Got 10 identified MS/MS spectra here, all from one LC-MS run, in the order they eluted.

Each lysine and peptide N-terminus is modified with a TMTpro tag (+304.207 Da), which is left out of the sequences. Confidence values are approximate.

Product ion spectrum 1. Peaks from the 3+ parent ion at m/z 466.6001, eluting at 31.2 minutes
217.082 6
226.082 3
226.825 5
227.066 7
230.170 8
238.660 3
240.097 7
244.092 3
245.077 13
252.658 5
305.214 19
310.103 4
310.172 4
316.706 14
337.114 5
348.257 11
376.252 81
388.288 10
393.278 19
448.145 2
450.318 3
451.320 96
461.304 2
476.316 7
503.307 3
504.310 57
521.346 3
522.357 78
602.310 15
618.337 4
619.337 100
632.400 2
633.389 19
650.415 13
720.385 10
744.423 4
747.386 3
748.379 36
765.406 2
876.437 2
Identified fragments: 619.337 b3, 451.320 y1, 376.252 b1, 522.357 y2, 504.310 b2, 748.379 b4, 633.389 y3-NH3, 305.214 cleaved tag, 602.310 b3-NH3, 650.415 y3, 245.077 int DE, 348.257 a1, 720.385 a4, 227.066 int DE-H2O, 476.316 a2, 217.082 int DE-CO, 244.092 int QD, 632.400 y3-H2O, 876.437 b5
Leading candidate: AQDEQAK
Match confidence: confident
Modified residues: only the fixed ones
Monoisotopic mass: 1396.7807 Da
Explained intensity: 84%
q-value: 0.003
Species: Bdellovibrio bacteriovorus
Stretches of unproven order: none

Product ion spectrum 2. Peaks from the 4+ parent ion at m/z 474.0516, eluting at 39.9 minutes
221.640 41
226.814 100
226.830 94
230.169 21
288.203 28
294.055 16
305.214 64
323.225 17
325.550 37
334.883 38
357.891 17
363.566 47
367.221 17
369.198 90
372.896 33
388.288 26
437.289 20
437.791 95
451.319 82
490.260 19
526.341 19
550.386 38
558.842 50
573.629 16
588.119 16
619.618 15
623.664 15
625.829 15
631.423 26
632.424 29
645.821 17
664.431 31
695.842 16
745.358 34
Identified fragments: 437.791 b2++, 451.319 y1, 305.214 cleaved tag, 558.842 b4++, 221.640 b1++, 334.883 b3+++, 550.386 y2, 372.896 b4+++, 664.431 y3
Leading candidate: HKQNINVK
Match confidence: confident
Modified residues: only the fixed ones
Monoisotopic mass: 1892.1778 Da
Explained intensity: 38%
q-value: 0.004
Species: Bdellovibrio bacteriovorus
Stretches of unproven order: none

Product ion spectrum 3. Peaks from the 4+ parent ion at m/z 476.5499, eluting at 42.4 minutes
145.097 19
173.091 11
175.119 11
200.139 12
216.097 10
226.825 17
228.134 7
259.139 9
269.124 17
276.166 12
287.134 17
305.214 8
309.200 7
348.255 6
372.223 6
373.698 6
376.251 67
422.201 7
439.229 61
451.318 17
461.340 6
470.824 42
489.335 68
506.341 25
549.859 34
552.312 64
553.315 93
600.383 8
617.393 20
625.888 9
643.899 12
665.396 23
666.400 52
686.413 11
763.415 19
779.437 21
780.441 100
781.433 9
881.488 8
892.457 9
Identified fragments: 489.335 b2, 376.251 b1, 470.824 y3++, 549.859 y5++, 506.341 y4++, 617.393 b3, 451.318 y1, 643.899 y7++, 686.413 b4-H2O, 216.097 int SAG, 600.383 y6++, 305.214 cleaved tag, 461.340 a2, 348.255 a1
Leading candidate: AIQSTSAGKK
Match confidence: confident
Modified residues: only the fixed ones
Monoisotopic mass: 1902.1720 Da
Explained intensity: 35%
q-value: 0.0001
Species: Bdellovibrio bacteriovorus
Stretches of unproven order: G8-K9

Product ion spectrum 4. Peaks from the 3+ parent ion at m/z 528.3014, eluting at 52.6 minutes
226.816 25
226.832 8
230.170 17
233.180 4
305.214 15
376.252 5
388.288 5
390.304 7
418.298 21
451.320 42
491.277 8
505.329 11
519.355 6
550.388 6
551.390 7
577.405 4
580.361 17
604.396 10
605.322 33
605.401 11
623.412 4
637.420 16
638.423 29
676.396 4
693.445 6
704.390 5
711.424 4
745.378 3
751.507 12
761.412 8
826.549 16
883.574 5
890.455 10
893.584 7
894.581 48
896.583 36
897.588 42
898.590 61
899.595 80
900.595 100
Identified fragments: 451.320 y1, 580.361 y2, 305.214 cleaved tag, 890.455 b6, 491.277 b2, 693.445 y3, 376.252 b1
Leading candidate: ADEGVNLEK
Match confidence: probable
Modified residues: only the fixed ones
Monoisotopic mass: 1581.8859 Da
Explained intensity: 14%
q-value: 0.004
Species: Bdellovibrio bacteriovorus
Stretches of unproven order: E3-N6

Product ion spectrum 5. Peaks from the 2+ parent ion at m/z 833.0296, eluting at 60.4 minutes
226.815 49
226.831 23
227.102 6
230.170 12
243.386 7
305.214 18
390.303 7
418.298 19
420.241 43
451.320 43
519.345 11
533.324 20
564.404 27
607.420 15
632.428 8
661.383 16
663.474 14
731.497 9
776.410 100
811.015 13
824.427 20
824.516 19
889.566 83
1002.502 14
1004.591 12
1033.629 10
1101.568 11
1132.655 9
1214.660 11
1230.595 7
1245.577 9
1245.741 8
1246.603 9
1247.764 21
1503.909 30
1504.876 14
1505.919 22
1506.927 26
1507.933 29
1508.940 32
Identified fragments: 1247.764 y8, 418.298 b1, 824.516 precursor-NH3++, 305.214 cleaved tag, 607.420 y2, 519.345 b2, 1033.629 y6, 731.497 b4, 632.428 b3, 390.303 a1
Leading candidate: LTIVTPEKR
Match confidence: probable
Modified residues: only the fixed ones
Monoisotopic mass: 1664.0482 Da
Explained intensity: 16%
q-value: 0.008
Species: Bdellovibrio bacteriovorus
Stretches of unproven order: T5-E7, K8-R9
Probable second peptide in the scan: DIQDPEVIK/2 at m/z 832.99, with 451.320 y1, 533.324 b2, 564.404 y2, 661.383 b3, 663.474 y3, 776.410 b4, 889.566 y5, 1002.502 b6, 1004.591 y6, 1101.568 b7, 1132.655 y7, 1214.660 b8, 1245.741 y8

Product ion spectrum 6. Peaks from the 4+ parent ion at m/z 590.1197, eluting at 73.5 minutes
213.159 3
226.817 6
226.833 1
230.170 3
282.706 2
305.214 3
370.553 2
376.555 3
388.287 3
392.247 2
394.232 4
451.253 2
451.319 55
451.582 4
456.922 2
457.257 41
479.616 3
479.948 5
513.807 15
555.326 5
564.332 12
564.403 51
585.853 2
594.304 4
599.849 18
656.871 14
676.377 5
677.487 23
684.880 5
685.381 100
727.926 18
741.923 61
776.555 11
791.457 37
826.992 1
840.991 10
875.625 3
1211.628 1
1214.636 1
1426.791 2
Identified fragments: 685.381 b8++, 741.923 b9++, 451.319 y1, 564.403 y2, 791.457 b10++, 677.487 y3, 599.849 b6++, 513.807 b4++, 656.871 b7++, 564.332 b5++, 776.555 y4, 840.991 b11++, 555.326 b5-H2O++, 676.377 b8-H2O++, 594.304 b3, 875.625 y5, 305.214 cleaved tag, 213.159 int IV, 392.247 b1, 282.706 y2++
Leading candidate: SSDKTANGIVVLIK
Match confidence: confident
Modified residues: only the fixed ones
Monoisotopic mass: 2356.4511 Da
Explained intensity: 79%
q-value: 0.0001
Species: Bdellovibrio bacteriovorus
Stretches of unproven order: S2-D3

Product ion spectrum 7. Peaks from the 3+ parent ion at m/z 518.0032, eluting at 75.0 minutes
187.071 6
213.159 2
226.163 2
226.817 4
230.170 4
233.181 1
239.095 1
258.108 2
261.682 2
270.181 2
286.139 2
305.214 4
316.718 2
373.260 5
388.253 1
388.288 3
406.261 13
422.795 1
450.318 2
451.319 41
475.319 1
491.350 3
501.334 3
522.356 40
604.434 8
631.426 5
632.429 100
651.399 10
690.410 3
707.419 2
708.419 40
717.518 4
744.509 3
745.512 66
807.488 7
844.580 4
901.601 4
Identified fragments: 632.429 b3, 745.512 b4, 451.319 y1, 708.419 y4, 522.356 y2, 406.261 b1, 651.399 y3, 604.434 a3, 807.488 y5, 187.071 int GE, 844.580 b5, 717.518 a4, 305.214 cleaved tag, 901.601 b6, 501.334 b2-H2O, 491.350 a2, 690.410 y4-H2O, 226.163 y1++, 286.139 int VGE, 258.108 int GEA, 213.159 int LV, 261.682 y2++, 270.181 int LVG
Leading candidate: TLILVGEAK
Match confidence: confident
Modified residues: only the fixed ones
Monoisotopic mass: 1550.9893 Da
Explained intensity: 91%
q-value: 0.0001
Species: Bdellovibrio bacteriovorus
Stretches of unproven order: none

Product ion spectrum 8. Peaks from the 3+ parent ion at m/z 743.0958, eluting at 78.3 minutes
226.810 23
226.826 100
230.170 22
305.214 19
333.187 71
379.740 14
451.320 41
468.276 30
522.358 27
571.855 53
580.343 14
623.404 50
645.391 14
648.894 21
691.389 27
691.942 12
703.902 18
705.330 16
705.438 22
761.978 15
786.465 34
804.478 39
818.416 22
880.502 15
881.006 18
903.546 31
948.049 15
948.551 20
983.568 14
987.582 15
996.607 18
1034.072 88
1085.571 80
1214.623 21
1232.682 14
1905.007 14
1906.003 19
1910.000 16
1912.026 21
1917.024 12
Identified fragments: 1085.571 y10, 333.187 y3, 571.855 b4++, 468.276 b1, 705.438 b7++, 818.416 y7, 1214.623 y11, 648.894 b6++, 948.551 b11++ 13C, 305.214 cleaved tag, 881.006 y13++ 13C, 705.330 y6, 880.502 y13++, 948.049 b11++, 761.978 b8++, 983.568 b12++
Leading candidate: YLKEPGILAWDASR
Match confidence: confident
Modified residues: only the fixed ones
Monoisotopic mass: 2226.2658 Da
Explained intensity: 40%
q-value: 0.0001
Species: Bdellovibrio bacteriovorus
Stretches of unproven order: L2-K3, P5-G6, A9-D11, S13-R14

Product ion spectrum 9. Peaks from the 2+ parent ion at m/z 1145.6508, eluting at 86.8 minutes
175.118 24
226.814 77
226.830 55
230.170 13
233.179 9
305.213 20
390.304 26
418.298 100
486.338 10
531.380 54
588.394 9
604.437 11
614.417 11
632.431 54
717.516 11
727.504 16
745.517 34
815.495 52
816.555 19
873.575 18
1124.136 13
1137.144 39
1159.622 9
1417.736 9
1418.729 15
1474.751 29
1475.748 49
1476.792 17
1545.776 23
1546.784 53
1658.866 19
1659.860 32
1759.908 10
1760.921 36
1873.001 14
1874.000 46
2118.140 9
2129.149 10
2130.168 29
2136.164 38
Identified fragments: 418.298 b1, 632.431 b3, 531.380 b2, 815.495 y7, 1475.748 y15 13C, 1137.144 precursor-NH3++, 745.517 b4, 1659.860 y17 13C, 1474.751 y15, 390.304 a1, 175.118 y1, 1545.776 y16, 305.213 cleaved tag, 1658.866 y17, 816.555 b5, 873.575 b6, 727.504 b4-H2O, 1418.729 y14 13C, 1873.001 y19, 717.516 a4, 604.437 a3, 614.417 b3-H2O, 1759.908 y18, 486.338 y4, 1417.736 y14
Leading candidate: LLTLAGGTTNGGDLSEVLVR
Match confidence: probable
Runners-up: LITLAGGTTNGGDLSEVIVR, unlikely
I/L variants: identical fragment masses.
Modified residues: only the fixed ones
Monoisotopic mass: 2289.2865 Da
Explained intensity: 62%
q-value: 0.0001
Species: Bdellovibrio bacteriovorus
Stretches of unproven order: G7-D13, L14-E16, V17-V19

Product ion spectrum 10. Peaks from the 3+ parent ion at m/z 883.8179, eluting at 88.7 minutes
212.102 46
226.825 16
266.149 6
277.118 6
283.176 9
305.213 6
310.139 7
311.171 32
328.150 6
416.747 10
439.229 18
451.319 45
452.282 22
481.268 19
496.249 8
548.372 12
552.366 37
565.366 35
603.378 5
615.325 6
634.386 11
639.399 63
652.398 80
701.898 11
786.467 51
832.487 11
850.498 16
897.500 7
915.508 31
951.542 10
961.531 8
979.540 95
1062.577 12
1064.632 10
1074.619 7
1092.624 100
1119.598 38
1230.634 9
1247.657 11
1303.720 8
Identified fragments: 1092.624 b7, 979.540 b6, 652.398 b3, 639.399 y3, 786.467 y4, 212.102 int PN, 451.319 y1, 1119.598 y7, 552.366 y2, 565.366 b2, 311.171 int PNV, 915.508 y5, 452.282 b1, 439.229 int PNVQ, 850.498 b5, 1062.577 y6, 832.487 b5-H2O, 1247.657 y8, 634.386 b3-H2O, 1064.632 a7, 951.542 a6, 1230.634 y8-NH3, 961.531 b6-H2O, 1303.720 b9, 496.249 int PNVQG, 310.139 int PTE-H2O, 897.500 y5-H2O, 1074.619 b7-H2O, 615.325 y8-H2O++, 277.118 int FE, 305.213 cleaved tag, 328.150 int PTE
Leading candidate: FLSPTELPNVQGFEFSTK
Match confidence: confident
Modified residues: only the fixed ones
Monoisotopic mass: 2648.4347 Da
Explained intensity: 91%
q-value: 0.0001
Stretches of unproven order: P4-T5, P8-N9

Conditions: Species: Bdellovibrio bacteriovorus HD100. Conditions of this sample: strain: HD100 and K-12 MG1655; material: cell pellet; genotype: wild type; medium: Ca/HEPES buffer. The digestion used trypsin. Measurements were performed with Orbitrap Fusion Lumos as the instrument.